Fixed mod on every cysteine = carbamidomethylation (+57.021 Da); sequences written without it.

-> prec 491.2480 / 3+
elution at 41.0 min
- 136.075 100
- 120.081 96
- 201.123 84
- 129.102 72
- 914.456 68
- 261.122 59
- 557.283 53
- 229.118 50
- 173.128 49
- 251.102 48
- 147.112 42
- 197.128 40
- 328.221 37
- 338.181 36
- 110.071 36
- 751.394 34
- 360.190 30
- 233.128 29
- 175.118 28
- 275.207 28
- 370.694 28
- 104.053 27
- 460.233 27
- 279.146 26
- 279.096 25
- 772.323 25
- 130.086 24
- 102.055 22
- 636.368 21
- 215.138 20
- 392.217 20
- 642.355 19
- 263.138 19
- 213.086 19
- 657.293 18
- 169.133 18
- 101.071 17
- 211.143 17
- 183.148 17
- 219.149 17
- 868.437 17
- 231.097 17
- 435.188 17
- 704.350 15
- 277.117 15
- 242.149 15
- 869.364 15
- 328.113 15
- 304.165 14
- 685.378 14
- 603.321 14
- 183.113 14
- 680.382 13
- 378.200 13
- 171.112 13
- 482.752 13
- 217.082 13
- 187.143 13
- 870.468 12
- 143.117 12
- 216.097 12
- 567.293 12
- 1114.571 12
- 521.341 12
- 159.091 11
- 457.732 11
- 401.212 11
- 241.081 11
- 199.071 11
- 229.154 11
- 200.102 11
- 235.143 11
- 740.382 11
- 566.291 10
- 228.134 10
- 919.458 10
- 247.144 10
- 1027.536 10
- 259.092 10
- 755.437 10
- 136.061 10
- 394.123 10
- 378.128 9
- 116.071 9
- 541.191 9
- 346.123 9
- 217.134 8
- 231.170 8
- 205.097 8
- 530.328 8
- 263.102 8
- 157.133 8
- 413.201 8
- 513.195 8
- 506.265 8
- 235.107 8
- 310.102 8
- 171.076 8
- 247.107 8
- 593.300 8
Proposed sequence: VEESIYDDFVKK - near certain
Formula: C67H102N14O23; Calculated monoisotopic mass: 1470.7242 Da; Mass error: -1.4 ppm; Share of listed intensity explained: 35%; Bond coverage: 9 of 11; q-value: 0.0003; Source protein: Retinal dehydrogenase 1-like (LOC116289168, A0A6P8HH62); Precursor neutral mass: 1470.722 Da; Termini: one end was not made by the enzyme; Order not shown by the fragments: V1-E2, F9-V10
Peak labels: 147.112 [y1], 275.207 [y2], 521.341 [y4], 636.368 [y5], 751.394 [y6], 914.456 [y7], 457.732 [y7(2+)], 1027.536 [y8], 1114.571 [y9], 229.118 [b2], 129.102 [y1-H2O], 130.086 [y1-NH3], 201.123 [a2], 328.113 [internal-EES-H2O], 346.123 [internal-EES], 378.128 [internal-DDF], 394.123 [internal-YDD], 541.191 [internal-YDDF], 102.055 [immonium E], 120.081 [immonium F], 136.075 [immonium Y]

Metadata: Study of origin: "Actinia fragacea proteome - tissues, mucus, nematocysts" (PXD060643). The biological source of the sample is Actinia fragacea. Digest: trypsin. Instrument and fragmentation method: Q Exactive HF, HCD.